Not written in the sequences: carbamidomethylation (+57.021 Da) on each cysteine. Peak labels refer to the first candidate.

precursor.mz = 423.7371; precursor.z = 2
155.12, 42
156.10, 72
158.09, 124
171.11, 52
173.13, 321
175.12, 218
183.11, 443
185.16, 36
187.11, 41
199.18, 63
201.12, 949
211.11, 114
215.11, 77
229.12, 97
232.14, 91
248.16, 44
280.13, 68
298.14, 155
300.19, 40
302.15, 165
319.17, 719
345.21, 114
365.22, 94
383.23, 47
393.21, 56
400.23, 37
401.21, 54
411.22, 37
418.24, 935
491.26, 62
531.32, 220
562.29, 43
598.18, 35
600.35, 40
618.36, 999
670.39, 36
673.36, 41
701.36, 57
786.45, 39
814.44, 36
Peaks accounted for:
- y1+ +R, 175.12
- y2+ +G, 232.14
- y3+ +S, 319.17
- y4+ +V, 418.24
- y5+ +L, 531.32
- y6+ +S, 618.36
- b2+ +EV, 229.12
- y1-NH3+, 158.09
- y2-NH3+, 215.11
- y3-NH3+, 302.15
- y4-H2O+, 400.23
- y4-NH3+, 401.21
- y6-H2O+, 600.35
- b2-H2O+, 211.11
- b3-H2O+, 298.14
- b4-H2O+, 411.22
- a2+, 201.12
- int. VS, 187.11
- int. VSL, 300.19
Match: EVSLVSGR, 0.99
PTMs: none
Formula: C35H63N11O13
Calculated monoisotopic mass: 845.4607 Da
Backbone bonds with an ion: 6 of 7
Protein's organism: Ruegeria pomeroyi
Observed mass: 845.460 Da

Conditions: Species listed for the study: Alteromonas macleodii and Ruegeria pomeroyi DSS-3. Sample details: strain: DSS-3; material: cells; medium: acetate. Proteolytic enzyme: trypsin. Run on Orbitrap Fusion.